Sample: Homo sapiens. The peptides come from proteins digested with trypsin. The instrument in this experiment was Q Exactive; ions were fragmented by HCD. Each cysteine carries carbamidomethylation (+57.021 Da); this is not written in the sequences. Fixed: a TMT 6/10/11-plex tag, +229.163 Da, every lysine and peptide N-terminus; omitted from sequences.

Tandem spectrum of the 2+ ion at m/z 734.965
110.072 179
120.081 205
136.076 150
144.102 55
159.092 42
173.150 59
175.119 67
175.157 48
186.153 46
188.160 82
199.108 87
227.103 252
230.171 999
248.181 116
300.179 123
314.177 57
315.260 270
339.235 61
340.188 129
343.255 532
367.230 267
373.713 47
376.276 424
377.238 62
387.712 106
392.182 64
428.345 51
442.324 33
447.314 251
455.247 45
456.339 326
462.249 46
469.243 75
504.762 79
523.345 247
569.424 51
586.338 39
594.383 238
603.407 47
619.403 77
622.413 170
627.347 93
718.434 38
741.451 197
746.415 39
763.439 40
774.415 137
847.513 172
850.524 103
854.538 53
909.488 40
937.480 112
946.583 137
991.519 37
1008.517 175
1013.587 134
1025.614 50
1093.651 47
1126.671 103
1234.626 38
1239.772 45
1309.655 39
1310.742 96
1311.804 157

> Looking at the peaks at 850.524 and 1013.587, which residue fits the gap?
The match is tyrosine (Y): gap 163.063, residue mass 163.063.

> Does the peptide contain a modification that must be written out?
Negative.

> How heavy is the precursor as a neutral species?
1467.915 Da, obtained as 2 × (m/z − 1.00728).

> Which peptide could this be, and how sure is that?
LLYDIVFK
Certainty: very strong

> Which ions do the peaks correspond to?
cleaved tag = 230.171 | b1 = 343.255 | y1 = 376.276 | b2 = 456.339 | a1 = 315.260 | y2 = 523.345 | immonium F = 120.081 | b5 = 847.513 | y3 = 622.413 | immonium Y = 136.076 | b6 = 946.583 | y6 = 1013.587 | y7 = 1126.671 | y5 = 850.524 | b3 = 619.403 | LYD internal = 392.182 | a2 = 428.345 | b7 = 1093.651
Likely also present: HPYFYAPELLFFAK (3+), giving y2 = 447.314 | y3 = 594.383 | b3 = 627.347 | y4 = 741.451 | b4 = 774.415 | y5 = 854.538 | b5 = 937.480 | b6 = 1008.517